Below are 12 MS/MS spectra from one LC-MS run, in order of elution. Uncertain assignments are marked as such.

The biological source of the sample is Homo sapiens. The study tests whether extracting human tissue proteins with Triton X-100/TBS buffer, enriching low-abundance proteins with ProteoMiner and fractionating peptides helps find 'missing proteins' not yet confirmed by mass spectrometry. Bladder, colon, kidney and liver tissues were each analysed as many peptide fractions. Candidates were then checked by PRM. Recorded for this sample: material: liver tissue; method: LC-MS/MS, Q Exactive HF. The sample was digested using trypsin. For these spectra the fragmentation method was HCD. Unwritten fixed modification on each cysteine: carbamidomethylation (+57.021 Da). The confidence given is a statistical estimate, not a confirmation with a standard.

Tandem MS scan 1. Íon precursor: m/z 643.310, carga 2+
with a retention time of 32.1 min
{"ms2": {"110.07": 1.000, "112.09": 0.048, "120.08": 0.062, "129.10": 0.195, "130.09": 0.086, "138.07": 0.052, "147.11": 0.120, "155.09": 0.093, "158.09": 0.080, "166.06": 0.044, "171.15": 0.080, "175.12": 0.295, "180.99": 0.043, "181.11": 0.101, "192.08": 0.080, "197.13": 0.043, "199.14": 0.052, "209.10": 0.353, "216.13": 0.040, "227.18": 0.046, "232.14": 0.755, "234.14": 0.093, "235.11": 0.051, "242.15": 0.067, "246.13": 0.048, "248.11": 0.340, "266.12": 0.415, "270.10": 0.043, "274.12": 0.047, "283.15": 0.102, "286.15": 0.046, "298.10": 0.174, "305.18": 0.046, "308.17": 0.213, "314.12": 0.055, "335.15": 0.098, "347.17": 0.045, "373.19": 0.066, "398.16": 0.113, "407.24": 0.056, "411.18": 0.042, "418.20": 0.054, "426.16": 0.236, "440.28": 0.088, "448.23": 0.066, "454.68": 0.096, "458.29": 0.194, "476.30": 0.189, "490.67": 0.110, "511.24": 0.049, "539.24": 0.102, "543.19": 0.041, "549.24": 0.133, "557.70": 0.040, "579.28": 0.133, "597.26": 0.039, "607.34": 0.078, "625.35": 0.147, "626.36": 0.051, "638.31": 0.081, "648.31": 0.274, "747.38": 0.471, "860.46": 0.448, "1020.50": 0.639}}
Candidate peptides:
  GAHCIVVMADGR (confidence 99%)
Matched peaks: 175.12 [y1], 232.14 [y2], 347.17 [y3], 418.20 [y4], 549.24 [y5], 648.31 [y6], 747.38 [y7], 860.46 [y8], 1020.50 [y9], 579.28 [y10(2+)], 266.12 [b3], 426.16 [b4], 539.24 [b5], 638.31 [b6], 158.09 [y1-NH3], 248.11 [b3-H2O], 398.16 [a4], 511.24 [a5], 171.15 [VV-CO internal], 181.11 [AH-CO internal], 199.14 [VV internal], 209.10 [AH internal], 246.13 [CI-CO internal], 270.10 [HC-CO internal], 274.12 [CI internal], 298.10 [HC internal], 373.19 [CIV internal], 411.18 [HCI internal], 110.07 [immonium H], 112.09 [immonium R-NH3]

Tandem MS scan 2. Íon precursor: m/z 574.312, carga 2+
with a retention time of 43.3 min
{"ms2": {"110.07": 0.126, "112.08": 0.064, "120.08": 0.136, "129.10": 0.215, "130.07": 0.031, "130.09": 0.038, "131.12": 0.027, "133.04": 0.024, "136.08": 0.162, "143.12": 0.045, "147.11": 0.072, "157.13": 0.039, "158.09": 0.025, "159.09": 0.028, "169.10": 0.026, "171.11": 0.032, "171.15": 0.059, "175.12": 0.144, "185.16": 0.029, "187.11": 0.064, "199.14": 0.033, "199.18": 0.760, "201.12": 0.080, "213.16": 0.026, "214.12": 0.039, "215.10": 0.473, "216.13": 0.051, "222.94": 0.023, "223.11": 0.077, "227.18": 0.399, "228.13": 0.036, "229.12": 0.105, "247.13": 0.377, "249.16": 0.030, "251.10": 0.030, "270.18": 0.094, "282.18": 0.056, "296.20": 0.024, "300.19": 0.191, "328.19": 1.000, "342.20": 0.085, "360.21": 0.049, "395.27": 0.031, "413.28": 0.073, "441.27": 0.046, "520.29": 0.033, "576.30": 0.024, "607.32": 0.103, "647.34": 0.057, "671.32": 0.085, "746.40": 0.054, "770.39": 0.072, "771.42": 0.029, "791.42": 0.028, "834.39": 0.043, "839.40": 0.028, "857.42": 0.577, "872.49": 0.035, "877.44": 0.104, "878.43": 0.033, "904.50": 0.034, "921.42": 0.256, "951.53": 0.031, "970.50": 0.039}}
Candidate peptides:
  ILSNLSCNVK (confidence 60%)
Matched peaks: 147.11 [y1], 227.18 [b2], 129.10 [y1-H2O], 130.09 [y1-NH3], 296.20 [b3-H2O], 770.39 [b7-H2O], 199.18 [a2], 133.04 [immonium C(cam)]

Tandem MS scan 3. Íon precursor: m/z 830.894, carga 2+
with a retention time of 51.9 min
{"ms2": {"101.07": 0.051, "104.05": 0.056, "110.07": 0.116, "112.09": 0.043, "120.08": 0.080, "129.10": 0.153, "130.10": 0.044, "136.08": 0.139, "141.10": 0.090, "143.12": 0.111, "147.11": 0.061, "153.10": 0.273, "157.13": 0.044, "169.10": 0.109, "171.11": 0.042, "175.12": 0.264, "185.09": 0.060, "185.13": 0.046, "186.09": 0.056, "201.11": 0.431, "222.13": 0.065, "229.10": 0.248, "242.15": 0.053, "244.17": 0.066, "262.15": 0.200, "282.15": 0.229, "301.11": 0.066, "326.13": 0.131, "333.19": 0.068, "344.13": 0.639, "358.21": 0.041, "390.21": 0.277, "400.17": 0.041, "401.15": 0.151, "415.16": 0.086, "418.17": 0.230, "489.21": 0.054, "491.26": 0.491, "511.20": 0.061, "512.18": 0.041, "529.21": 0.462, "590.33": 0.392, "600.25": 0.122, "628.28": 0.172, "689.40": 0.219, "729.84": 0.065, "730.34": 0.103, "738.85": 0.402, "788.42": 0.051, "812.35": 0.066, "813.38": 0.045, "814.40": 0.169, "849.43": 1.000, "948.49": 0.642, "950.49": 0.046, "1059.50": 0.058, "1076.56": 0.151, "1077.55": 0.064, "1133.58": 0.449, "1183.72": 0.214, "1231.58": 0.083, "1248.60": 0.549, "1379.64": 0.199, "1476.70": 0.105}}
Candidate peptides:
  [Carbamyl]-AAPMNGQVCVVTGASR (confidence 90%)
Matched peaks: 175.12 [y1], 262.15 [y2], 333.19 [y3], 390.21 [y4], 491.26 [y5], 590.33 [y6], 689.40 [y7], 849.43 [y8], 948.49 [y9], 1076.56 [y10], 1133.58 [y11], 186.09 [b2], 729.84 [y14-NH3(2+)], 511.20 [b5-NH3], 101.07 [immonium Q], 104.05 [immonium M], 112.09 [immonium R-NH3], 730.34 [y14-NH3(2+)+i]

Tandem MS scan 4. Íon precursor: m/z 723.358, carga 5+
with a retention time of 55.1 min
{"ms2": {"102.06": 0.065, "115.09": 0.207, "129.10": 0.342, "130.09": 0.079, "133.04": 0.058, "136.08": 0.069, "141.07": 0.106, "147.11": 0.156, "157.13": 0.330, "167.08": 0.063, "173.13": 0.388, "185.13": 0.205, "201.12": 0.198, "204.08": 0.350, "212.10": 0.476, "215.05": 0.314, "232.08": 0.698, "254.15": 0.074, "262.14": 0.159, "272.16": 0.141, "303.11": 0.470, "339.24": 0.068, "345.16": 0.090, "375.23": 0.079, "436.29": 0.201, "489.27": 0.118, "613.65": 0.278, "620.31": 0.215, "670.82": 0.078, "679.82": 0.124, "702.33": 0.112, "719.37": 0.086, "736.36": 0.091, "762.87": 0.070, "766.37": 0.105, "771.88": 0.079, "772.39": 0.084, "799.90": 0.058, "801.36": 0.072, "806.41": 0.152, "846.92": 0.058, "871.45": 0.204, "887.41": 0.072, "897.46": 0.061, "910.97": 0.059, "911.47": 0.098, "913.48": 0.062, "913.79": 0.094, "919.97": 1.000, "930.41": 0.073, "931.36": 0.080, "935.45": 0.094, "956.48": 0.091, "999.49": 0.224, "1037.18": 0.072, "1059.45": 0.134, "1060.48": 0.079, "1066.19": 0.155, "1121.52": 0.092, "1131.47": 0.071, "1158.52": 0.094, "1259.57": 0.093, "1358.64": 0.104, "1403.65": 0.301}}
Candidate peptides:
  ACALSIEESCRPGDKVPPIKPNAGEESVMNLDK isolated at M+1 (confidence 90%)
Matched peaks: 147.11 [y1], 262.14 [y2], 375.23 [y3], 489.27 [y4], 620.31 [y5], 719.37 [y6], 806.41 [y7], 935.45 [y8], 1121.52 [y10], 1403.65 [y13], 702.33 [y13(2+)], 766.37 [y14(2+)], 871.45 [y16(2+)], 919.97 [y17(2+)], 613.65 [y17(3+)], 956.48 [y26(3+)], 999.49 [y27(3+)], 1037.18 [y28(3+)], 1066.19 [y29(3+)], 232.08 [b2], 303.11 [b3], 887.41 [b16(2+)], 129.10 [y1-H2O], 130.09 [y1-NH3], 910.97 [y17-H2O(2+)], 911.47 [y17-NH3(2+)], 204.08 [a2], 157.13 [AL-CO internal], 173.13 [LS-CO internal], 185.13 [AL internal], 201.12 [LS internal], 212.10 [PN internal], 254.15 [ALS-H2O internal], 272.16 [ALS internal], 339.24 [PIK internal], 345.16 [CAL internal], 436.29 [PPIK internal], 102.06 [immonium E], 133.04 [immonium C(cam)]

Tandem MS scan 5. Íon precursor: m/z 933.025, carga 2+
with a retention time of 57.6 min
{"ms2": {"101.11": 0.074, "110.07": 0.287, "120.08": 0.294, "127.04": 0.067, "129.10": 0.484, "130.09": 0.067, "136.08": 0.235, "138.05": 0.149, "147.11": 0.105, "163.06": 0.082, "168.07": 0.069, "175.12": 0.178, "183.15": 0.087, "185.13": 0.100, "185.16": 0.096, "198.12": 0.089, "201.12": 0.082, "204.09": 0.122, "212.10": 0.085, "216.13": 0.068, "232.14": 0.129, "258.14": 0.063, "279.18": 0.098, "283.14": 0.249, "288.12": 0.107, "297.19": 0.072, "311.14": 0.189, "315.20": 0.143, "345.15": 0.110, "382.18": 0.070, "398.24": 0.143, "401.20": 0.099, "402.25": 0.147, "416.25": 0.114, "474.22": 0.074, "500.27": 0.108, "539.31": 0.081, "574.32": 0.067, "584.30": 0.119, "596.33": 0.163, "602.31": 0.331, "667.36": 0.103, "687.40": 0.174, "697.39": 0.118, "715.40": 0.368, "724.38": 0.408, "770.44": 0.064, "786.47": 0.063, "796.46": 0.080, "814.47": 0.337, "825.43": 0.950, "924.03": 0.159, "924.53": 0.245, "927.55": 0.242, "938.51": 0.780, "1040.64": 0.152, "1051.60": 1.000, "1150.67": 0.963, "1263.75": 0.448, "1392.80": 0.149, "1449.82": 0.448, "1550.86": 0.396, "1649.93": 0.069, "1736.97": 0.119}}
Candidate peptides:
  KSVTGEIVLITGAGHGIGR (confidence 90%)
Matched peaks: 175.12 [y1], 232.14 [y2], 402.25 [y4], 539.31 [y5], 596.33 [y6], 724.38 [y8], 825.43 [y9], 938.51 [y10], 1051.60 [y11], 1150.67 [y12], 1263.75 [y13], 1392.80 [y14], 1449.82 [y15], 1550.86 [y16], 1649.93 [y17], 1736.97 [y18], 216.13 [b2], 315.20 [b3], 416.25 [b4], 602.31 [b6], 715.40 [b7], 814.47 [b8], 927.55 [b9], 1040.64 [b10], 198.12 [b2-H2O], 297.19 [b3-H2O], 398.24 [b4-H2O], 584.30 [b6-H2O], 697.39 [b7-H2O], 796.46 [b8-H2O], 101.11 [a1], 574.32 [a6], 687.40 [a7], 786.47 [a8], 924.03 [precursor-H2O(2+)], 201.12 [VT internal], 258.14 [VTG internal], 288.12 [TGE internal], 401.20 [TGEI internal], 110.07 [immonium H], 924.53 [precursor-H2O(2+)+i]

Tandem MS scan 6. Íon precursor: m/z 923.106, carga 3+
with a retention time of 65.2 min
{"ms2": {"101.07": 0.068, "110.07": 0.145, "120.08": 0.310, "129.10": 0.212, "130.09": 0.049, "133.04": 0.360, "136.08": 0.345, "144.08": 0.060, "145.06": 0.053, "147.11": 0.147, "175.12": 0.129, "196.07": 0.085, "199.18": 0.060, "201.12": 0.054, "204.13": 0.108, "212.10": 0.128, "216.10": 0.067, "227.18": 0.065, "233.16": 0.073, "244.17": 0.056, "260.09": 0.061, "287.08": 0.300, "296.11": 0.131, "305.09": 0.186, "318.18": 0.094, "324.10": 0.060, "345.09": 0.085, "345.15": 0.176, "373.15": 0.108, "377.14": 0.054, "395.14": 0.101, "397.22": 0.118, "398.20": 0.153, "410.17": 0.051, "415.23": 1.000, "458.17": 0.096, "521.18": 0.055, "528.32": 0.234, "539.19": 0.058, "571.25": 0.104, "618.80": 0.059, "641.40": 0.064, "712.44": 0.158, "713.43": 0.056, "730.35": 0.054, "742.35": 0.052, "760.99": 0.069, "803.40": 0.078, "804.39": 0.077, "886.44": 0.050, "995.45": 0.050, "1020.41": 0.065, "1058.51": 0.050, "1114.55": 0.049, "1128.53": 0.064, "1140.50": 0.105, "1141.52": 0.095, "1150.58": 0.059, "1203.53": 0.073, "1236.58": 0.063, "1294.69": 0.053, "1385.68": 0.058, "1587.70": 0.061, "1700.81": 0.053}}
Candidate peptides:
  GSCYALTYN[Deamidated]THIDEDNTVALLPNGK (confidence 50%)
  GSCYALTYNTHIDEDNTVALLPNGK isolated at M+1 (confidence 45%)
  GSCYALTYNTHIDEDN[Deamidated]TVALLPNGK (confidence 5%)
Matched peaks (first sequence): 147.11 [y1], 204.13 [y2], 318.18 [y3], 415.23 [y4], 528.32 [y5], 641.40 [y6], 712.44 [y7], 1385.68 [y13], 1058.51 [y19(2+)], 1150.58 [y21(2+)], 145.06 [b2], 305.09 [b3], 539.19 [b5], 129.10 [y1-H2O], 130.09 [y1-NH3], 397.22 [y4-H2O], 398.20 [y4-NH3], 287.08 [b3-H2O], 521.18 [b5-H2O], 199.18 [LL-CO internal], 201.12 [TV internal], 212.10 [PN internal], 216.10 [NT internal], 227.18 [LL internal], 296.11 [CY-CO internal], 324.10 [CY internal], 395.14 [CYA internal], 110.07 [immonium H], 133.04 [immonium C(cam)], 136.08 [immonium Y]

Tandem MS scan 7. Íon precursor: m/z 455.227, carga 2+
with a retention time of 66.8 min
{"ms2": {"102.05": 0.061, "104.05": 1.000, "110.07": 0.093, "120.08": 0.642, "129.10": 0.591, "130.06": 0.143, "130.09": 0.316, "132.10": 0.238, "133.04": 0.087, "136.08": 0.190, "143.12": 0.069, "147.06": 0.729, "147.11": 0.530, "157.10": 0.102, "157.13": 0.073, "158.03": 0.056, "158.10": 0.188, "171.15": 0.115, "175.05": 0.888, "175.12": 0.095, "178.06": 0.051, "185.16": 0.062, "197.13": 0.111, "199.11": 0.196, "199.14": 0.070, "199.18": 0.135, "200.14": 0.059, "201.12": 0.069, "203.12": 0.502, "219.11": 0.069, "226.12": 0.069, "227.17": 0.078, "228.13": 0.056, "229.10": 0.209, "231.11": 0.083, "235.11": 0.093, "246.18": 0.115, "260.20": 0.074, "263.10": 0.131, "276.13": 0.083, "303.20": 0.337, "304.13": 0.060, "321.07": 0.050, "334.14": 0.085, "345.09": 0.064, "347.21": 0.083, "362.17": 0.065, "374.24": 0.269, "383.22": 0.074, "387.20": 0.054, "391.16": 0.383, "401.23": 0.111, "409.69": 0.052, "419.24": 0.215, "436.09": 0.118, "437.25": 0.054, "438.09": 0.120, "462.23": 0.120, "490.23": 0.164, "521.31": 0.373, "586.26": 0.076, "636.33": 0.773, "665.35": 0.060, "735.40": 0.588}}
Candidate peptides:
  [Carbamyl]-MVDFAGVK (confidence 99%)
Matched peaks: 147.11 [y1], 246.18 [y2], 303.20 [y3], 374.24 [y4], 521.31 [y5], 636.33 [y6], 735.40 [y7], 175.05 [b1], 129.10 [y1-H2O], 130.09 [y1-NH3], 147.06 [a1], 157.10 [GV internal], 219.11 [FA internal], 228.13 [AGV internal], 235.11 [DF-CO internal], 263.10 [DF internal], 276.13 [FAG internal], 334.14 [DFA internal], 362.17 [VDF internal], 391.16 [DFAG internal], 104.05 [immonium M], 120.08 [immonium F]

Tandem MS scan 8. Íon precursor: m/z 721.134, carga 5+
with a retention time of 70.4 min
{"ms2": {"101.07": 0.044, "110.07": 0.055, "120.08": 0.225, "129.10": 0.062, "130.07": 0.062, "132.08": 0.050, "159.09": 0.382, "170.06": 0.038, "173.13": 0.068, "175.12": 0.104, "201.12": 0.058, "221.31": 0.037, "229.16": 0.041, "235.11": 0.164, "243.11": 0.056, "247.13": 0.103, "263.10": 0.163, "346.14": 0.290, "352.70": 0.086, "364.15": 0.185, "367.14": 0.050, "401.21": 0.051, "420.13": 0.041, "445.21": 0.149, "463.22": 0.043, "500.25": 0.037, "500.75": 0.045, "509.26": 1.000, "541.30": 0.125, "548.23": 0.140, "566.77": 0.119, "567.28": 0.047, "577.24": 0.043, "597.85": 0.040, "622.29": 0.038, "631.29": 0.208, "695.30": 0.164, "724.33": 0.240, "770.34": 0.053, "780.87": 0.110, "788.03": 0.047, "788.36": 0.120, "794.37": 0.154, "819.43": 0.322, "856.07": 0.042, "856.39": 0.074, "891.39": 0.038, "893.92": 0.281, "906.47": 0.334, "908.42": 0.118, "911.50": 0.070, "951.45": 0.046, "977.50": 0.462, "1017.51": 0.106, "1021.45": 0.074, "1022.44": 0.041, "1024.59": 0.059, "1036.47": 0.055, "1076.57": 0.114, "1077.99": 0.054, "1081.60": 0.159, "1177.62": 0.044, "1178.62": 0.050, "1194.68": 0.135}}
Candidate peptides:
  KCCVFVNQWQVNHDPELWEDPSEFRPER (confidence 99%)
Matched peaks: 175.12 [y1], 401.21 [y3], 352.70 [y5(2+)], 1017.51 [y8], 509.26 [y8(2+)], 566.77 [y9(2+)], 631.29 [y10(2+)], 724.33 [y11(2+)], 780.87 [y12(2+)], 893.92 [y14(2+)], 951.45 [y15(2+)], 548.23 [b4], 695.30 [b5], 794.37 [b6], 908.42 [b7], 1036.47 [b8], 1021.45 [b16(2+)], 1077.99 [b17(2+)], 500.25 [y8-H2O(2+)], 500.75 [y8-NH3(2+)], 622.29 [y10-H2O(2+)], 891.39 [b7-NH3], 243.11 [NQ internal], 367.14 [NHD internal], 770.34 [PELWED internal], 101.07 [immonium Q], 110.07 [immonium H], 120.08 [immonium F], 159.09 [immonium W]
Probable second peptide in the scan: DFTVASPAEFVTR, charge 2, m/z 720.36; its peaks: 263.10 [b2], 364.15 [b3], 463.22 [b4], 819.43 [y7], 906.47 [y8], 977.50 [y9], 1076.57 [y10], 1177.62 [y11]

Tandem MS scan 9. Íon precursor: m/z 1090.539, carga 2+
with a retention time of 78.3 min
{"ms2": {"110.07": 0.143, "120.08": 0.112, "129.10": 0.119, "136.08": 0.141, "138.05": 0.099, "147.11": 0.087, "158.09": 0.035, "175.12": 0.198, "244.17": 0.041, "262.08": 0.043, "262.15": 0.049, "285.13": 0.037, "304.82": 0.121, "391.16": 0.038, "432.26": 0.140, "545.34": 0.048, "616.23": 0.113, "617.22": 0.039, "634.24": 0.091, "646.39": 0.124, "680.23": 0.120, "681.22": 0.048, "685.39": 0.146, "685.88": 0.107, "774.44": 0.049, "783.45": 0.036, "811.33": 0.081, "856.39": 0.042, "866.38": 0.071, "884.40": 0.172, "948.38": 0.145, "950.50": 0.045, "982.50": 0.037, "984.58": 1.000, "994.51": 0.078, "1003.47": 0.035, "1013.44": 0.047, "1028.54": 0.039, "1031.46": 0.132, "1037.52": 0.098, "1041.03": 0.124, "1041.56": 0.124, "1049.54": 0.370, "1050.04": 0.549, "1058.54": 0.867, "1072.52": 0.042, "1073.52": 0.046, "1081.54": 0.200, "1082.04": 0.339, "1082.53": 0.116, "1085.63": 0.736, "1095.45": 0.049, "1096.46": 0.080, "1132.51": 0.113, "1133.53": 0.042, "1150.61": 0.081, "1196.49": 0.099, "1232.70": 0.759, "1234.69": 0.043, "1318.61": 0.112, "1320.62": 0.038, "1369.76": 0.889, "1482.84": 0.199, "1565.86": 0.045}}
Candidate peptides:
  ESGYNM[Oxidation]IHFTPLQTLGLSR (confidence 99%)
Matched peaks: 175.12 [y1], 262.15 [y2], 432.26 [y4], 545.34 [y5], 646.39 [y6], 774.44 [y7], 984.58 [y9], 1085.63 [y10], 1232.70 [y11], 1369.76 [y12], 685.39 [y12(2+)], 1482.84 [y13], 982.50 [y17(2+)], 811.33 [b7], 948.38 [b8], 1095.45 [b9], 1196.49 [b10], 1003.47 [b18(2+)], 158.09 [y1-NH3], 950.50 [y17-CH4SO(2+)], 634.24 [b6-CH4SO], 680.23 [b6-H2O], 681.22 [b6-NH3], 1031.46 [b9-CH4SO], 1132.51 [b10-CH4SO], 1058.54 [precursor-CH4SO(2+)], 1081.54 [precursor-H2O(2+)], 1082.04 [precursor-NH3(2+)], 262.08 [NM[Oxidation] internal], 285.13 [HF internal], 110.07 [immonium H], 120.08 [immonium F], 136.08 [immonium Y]

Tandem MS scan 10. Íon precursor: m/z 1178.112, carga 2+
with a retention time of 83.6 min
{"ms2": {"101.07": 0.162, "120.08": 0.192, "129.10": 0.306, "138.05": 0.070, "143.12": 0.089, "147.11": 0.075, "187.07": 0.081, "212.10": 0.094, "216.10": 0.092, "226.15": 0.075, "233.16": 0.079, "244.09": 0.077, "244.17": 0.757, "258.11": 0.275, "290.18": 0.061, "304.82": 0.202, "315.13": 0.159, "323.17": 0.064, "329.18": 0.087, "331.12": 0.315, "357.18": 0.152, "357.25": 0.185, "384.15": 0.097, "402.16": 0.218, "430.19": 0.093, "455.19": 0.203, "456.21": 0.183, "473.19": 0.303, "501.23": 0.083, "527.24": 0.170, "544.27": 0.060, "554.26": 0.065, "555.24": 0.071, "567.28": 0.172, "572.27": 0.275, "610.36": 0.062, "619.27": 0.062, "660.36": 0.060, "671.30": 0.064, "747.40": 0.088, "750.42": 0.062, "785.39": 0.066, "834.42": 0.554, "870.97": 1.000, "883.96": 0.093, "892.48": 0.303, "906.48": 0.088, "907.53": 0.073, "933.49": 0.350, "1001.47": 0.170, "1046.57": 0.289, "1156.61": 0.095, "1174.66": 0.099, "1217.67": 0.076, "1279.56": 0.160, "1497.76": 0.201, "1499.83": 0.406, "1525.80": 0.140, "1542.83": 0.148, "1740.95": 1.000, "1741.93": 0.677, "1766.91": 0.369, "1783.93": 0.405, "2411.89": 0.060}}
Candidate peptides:
  [Carbamyl]-VSQDAAPGSPLDKLVSSTSDLPK (confidence 70%)
  VSQDAAPGSPLDK[Carbamyl]LVSSTSDLPK (confidence 25%)
These differ only in where the modification sits.
Matched peaks (first sequence): 147.11 [y1], 244.17 [y2], 357.25 [y3], 660.36 [y6], 747.40 [y7], 834.42 [y8], 933.49 [y9], 1046.57 [y10], 1174.66 [y11], 1499.83 [y14], 750.42 [y14(2+)], 1740.95 [y17], 870.97 [y17(2+)], 906.48 [y18(2+)], 473.19 [b4], 129.10 [y1-H2O], 226.15 [y2-H2O], 212.10 [b2-H2O], 455.19 [b4-H2O], 187.07 [DA internal], 216.10 [SQ internal], 244.09 [QD internal], 258.11 [DAA internal], 331.12 [SQD internal], 402.16 [SQDA internal], 567.28 [PGSPLD internal], 101.07 [immonium Q]

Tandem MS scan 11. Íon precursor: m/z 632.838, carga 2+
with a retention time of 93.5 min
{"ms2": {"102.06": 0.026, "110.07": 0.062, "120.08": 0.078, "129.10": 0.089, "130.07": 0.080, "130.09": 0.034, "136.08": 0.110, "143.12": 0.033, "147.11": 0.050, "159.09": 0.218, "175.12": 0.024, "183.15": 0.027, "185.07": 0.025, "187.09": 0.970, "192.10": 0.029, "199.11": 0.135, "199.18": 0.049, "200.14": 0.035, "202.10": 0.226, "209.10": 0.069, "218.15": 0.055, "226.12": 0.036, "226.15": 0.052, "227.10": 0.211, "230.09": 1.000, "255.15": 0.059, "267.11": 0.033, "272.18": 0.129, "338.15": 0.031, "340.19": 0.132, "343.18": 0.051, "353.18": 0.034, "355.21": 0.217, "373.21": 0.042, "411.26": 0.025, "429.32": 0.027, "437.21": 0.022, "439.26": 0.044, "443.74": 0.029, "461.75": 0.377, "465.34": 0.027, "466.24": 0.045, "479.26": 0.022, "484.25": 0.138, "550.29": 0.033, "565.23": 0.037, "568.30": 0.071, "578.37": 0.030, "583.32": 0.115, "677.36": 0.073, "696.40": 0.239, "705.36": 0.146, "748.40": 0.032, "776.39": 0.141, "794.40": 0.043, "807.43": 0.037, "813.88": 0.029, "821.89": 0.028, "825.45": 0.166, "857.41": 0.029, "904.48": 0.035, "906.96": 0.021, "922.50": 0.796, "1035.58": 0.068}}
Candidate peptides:
  [Carbamyl]-WLPELVEHAK (confidence 99%)
Matched peaks: 147.11 [y1], 218.15 [y2], 355.21 [y3], 484.25 [y4], 583.32 [y5], 696.40 [y6], 825.45 [y7], 922.50 [y8], 461.75 [y8(2+)], 1035.58 [y9], 230.09 [b1], 343.18 [b2], 129.10 [y1-H2O], 130.09 [y1-NH3], 466.24 [y4-H2O], 807.43 [y7-H2O], 904.48 [y8-H2O], 202.10 [a1], 199.11 [PE-CO internal], 209.10 [HA internal], 227.10 [PE internal], 267.11 [EH internal], 338.15 [EHA internal], 340.19 [LPE internal], 437.21 [VEHA internal], 439.26 [PELV internal], 479.26 [LVEH internal], 568.30 [PELVE internal], 705.36 [PELVEH internal], 102.06 [immonium E], 110.07 [immonium H], 159.09 [immonium W]

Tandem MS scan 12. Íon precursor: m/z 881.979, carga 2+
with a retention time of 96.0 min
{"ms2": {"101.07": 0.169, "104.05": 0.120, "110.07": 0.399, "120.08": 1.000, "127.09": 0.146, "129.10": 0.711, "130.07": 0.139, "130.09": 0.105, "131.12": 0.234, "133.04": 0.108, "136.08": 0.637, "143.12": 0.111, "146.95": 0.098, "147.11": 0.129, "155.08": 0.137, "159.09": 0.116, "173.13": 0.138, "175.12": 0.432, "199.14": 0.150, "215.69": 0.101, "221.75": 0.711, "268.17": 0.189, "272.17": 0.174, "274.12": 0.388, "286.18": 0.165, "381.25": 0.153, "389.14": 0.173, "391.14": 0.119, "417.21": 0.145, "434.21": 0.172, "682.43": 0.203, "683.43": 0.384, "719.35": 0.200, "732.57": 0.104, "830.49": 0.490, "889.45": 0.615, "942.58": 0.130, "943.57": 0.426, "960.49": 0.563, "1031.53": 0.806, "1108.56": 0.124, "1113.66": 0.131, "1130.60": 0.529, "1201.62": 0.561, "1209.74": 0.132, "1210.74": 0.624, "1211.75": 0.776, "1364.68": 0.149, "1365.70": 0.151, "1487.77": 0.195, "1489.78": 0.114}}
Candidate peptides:
  VVSLYAVAAGLAVDCVR (confidence 99%)
Matched peaks: 175.12 [y1], 434.21 [y3], 719.35 [y6], 889.45 [y8], 960.49 [y9], 1031.53 [y10], 1130.60 [y11], 1201.62 [y12], 1364.68 [y13], 199.14 [b2], 286.18 [b3], 1489.78 [b15], 268.17 [b3-H2O], 381.25 [b4-H2O], 133.04 [immonium C(cam)], 136.08 [immonium Y]